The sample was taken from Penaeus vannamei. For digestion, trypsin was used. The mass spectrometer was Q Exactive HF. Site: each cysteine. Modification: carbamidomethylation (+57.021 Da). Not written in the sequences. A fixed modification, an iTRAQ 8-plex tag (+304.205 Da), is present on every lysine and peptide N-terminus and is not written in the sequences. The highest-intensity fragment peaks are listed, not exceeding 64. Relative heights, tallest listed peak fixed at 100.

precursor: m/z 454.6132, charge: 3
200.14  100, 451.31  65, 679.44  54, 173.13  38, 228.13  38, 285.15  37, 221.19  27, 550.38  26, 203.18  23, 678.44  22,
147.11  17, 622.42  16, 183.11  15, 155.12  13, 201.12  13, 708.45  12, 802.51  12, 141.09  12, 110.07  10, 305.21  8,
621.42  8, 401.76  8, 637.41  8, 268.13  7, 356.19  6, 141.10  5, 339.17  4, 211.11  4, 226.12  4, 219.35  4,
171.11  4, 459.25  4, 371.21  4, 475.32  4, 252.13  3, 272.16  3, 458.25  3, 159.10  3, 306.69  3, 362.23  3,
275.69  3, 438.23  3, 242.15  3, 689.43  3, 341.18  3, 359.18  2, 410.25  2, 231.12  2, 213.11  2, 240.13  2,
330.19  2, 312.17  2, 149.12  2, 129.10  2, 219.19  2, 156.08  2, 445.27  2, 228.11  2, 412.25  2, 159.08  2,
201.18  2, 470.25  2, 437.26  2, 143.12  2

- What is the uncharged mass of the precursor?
  Subtract 1.00728 from the m/z and multiply the result by 3: 1360.818 Da.

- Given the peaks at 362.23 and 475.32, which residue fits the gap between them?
  The observed gap, 113.09, agrees with the residue mass of leucine or isoleucine (L/I), 113.08.

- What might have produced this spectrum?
  GLHEAVK
Confidence in the match: probable, 95%
Competing matches: none found

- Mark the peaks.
  110.07 (imm H) | 275.69 (y2(2+)) | 306.69 (b3(2+)) | 362.23 (b1) | 371.21 (b4(2+)) | 451.31 (y1) | 475.32 (b2) | 550.38 (y2) | 621.42 (y3)

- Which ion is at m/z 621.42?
  Identity of m/z 621.42: y3 - the last 3 residues (AVK), charge 1+.

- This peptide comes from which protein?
  40S ribosomal protein S12 (C7M84_000487, A0A423TWD2), residues 8 to 14.